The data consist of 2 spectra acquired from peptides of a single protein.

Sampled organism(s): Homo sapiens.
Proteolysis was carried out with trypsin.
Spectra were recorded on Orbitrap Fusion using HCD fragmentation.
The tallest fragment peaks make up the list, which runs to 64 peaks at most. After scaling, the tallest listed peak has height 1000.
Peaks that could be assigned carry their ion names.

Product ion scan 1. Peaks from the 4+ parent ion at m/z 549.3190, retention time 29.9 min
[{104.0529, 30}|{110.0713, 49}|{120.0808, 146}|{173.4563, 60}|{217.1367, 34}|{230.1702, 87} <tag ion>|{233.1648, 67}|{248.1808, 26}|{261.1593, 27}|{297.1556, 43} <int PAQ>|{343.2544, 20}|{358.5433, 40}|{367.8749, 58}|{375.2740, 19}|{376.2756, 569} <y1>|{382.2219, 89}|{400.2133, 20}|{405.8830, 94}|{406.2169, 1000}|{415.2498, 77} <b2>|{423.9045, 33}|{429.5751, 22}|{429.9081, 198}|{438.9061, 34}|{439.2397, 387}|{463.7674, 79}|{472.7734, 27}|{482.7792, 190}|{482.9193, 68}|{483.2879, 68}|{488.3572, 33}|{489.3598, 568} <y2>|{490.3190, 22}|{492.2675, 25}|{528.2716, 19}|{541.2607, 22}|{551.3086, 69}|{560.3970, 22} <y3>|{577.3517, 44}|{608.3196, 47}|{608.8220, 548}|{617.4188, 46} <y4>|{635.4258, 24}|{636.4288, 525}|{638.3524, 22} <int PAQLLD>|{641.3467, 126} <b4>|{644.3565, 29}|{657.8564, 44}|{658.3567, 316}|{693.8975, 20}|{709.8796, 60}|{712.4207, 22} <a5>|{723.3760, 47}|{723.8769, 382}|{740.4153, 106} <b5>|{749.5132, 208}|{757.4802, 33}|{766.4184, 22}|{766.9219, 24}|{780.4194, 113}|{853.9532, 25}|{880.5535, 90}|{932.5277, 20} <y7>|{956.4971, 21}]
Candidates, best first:
1. [TMT6plex]-GQPEVPAQLLDAEGAIK[TMT6plex] | almost certain, 99%

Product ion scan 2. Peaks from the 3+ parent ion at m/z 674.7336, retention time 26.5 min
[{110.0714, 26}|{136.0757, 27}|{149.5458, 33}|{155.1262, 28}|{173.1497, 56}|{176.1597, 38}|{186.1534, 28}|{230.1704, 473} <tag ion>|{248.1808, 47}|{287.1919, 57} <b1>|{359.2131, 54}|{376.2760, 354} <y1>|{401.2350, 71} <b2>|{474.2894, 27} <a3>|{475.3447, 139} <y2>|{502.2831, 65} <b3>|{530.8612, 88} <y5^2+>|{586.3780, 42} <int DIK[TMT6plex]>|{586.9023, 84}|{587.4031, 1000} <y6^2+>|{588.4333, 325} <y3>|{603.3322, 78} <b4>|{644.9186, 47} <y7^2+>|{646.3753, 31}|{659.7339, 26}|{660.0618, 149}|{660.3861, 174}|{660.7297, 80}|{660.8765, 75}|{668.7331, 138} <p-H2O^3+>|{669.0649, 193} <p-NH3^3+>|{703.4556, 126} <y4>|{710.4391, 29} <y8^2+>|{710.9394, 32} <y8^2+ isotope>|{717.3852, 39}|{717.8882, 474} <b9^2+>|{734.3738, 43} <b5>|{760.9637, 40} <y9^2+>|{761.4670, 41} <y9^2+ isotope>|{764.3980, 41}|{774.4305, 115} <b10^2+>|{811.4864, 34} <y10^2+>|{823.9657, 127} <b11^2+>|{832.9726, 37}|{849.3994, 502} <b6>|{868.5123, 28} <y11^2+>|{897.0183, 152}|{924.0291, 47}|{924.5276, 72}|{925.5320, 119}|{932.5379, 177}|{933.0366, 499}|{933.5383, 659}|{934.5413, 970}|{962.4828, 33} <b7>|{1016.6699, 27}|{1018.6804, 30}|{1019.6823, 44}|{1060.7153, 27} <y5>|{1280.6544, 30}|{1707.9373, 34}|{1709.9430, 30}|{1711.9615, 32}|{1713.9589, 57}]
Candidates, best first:
1. [TMT6plex]-GNTTMDIK[TMT6plex]DLVK[TMT6plex] | almost certain, 99%

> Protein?
Calcium-binding tyrosine phosphorylation-regulated protein (CABYR, O75952).

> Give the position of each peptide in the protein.
GNTTMDIKDLVK (49-60), GQPEVPAQLLDAEGAIK (394-410).

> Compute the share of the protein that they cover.
6% coverage, from 29 of 493 residues.